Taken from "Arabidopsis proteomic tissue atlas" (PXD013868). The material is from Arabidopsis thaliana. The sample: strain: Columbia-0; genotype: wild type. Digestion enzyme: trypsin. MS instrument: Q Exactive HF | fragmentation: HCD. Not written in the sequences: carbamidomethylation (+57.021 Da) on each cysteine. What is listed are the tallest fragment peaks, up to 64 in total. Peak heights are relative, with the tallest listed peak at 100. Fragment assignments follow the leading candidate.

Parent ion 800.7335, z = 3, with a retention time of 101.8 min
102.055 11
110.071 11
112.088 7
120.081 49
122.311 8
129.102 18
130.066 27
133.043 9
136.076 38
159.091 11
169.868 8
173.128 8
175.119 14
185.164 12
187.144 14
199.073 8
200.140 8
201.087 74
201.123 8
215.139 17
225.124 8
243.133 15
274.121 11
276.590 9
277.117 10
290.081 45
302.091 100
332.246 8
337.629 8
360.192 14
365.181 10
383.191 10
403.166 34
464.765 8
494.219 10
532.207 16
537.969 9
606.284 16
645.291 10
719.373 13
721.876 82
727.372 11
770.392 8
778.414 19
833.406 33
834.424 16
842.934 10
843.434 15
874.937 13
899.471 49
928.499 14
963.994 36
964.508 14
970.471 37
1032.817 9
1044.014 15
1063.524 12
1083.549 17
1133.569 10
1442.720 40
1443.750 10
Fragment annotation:
m/z 175.119: y1
m/z 606.284: y6
m/z 719.373: y7
m/z 360.192: y7^2
m/z 833.406: y8
m/z 970.471: y9
m/z 1083.549: y10
m/z 1442.720: y13
m/z 721.876: y13^2
m/z 778.414: y14^2
m/z 842.934: y15^2
m/z 899.471: y16^2
m/z 963.994: y17^2
m/z 1044.014: y18^2
m/z 201.087: b2
m/z 834.424: y15-17^2
m/z 102.055: a1
m/z 215.139: int(EL-28)
m/z 225.124: int(EL-18)
m/z 243.133: int(EL)
m/z 274.121: int(LC)
m/z 290.081: int(CE)
m/z 403.166: int(LCE)
m/z 532.207: int(CELE)
m/z 110.071: imm. H
m/z 112.088: imm. R-17
m/z 133.043: imm. C(cam)
m/z 136.076: imm. Y
m/z 843.434: y15^2 iso1
Match: EALCELELPYVLHNIGEGSTR [0.99]
Elemental formula: C104H166N28O35S | Precursor error: -0.2 ppm | Bonds covered: 13 of 20 | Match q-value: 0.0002 | Stretches of unproven order: E1-A2, P9-V11, G16-T20